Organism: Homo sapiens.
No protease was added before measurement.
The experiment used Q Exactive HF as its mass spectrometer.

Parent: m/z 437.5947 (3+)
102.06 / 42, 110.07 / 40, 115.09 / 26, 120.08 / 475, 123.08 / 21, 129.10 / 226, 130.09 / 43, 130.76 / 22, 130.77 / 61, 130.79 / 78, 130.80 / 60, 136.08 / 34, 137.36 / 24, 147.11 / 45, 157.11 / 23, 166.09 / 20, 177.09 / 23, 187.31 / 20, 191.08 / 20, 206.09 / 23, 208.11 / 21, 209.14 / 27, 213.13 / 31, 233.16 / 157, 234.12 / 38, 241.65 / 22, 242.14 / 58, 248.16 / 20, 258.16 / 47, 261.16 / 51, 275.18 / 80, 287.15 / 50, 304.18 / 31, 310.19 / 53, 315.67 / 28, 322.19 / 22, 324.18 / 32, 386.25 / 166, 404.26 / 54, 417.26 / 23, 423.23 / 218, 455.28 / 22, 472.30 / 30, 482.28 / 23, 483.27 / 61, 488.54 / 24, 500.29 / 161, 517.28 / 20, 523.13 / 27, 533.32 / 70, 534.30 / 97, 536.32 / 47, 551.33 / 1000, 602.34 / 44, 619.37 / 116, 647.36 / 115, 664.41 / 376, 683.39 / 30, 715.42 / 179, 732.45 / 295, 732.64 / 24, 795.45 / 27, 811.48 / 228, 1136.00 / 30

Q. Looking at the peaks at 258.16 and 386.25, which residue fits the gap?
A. Peak-to-peak difference 128.09; matches lysine (K), residue mass 128.09.

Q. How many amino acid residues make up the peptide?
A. Residue count: 10.

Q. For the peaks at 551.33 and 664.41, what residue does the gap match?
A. Subtraction gives 113.08, which matches the residue mass of leucine or isoleucine (L/I) (113.08).

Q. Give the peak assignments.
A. 147.11 (y1), 248.16 (y2), 404.26 (y3), 551.33 (y4), 664.41 (y5), 811.48 (y6), 258.16 (b2), 386.25 (b3), 500.29 (b4), 647.36 (b5), 324.18 (b5^2), 129.10 (y1-H2O), 130.09 (y1-NH3), 533.32 (y4-H2O), 534.30 (y4-NH3), 482.28 (b4-H2O), 483.27 (b4-NH3), 241.65 (b4-H2O^2), 242.14 (b4-NH3^2), 315.67 (b5-NH3^2), 472.30 (a4), 619.37 (a5), 233.16 (int FI-CO), 261.16 (int FI), 304.18 (int FR), 417.26 (int IFR), 120.08 (immonium F)

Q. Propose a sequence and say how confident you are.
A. RTKNFIFRTK (prob. 99%)

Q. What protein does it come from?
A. Aryl hydrocarbon receptor (AHR, P35869), residues 281 to 290.

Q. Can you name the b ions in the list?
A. b2, b3, b4 and b5.

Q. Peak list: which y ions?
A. y1, y2, y3, y4, y5 and y6.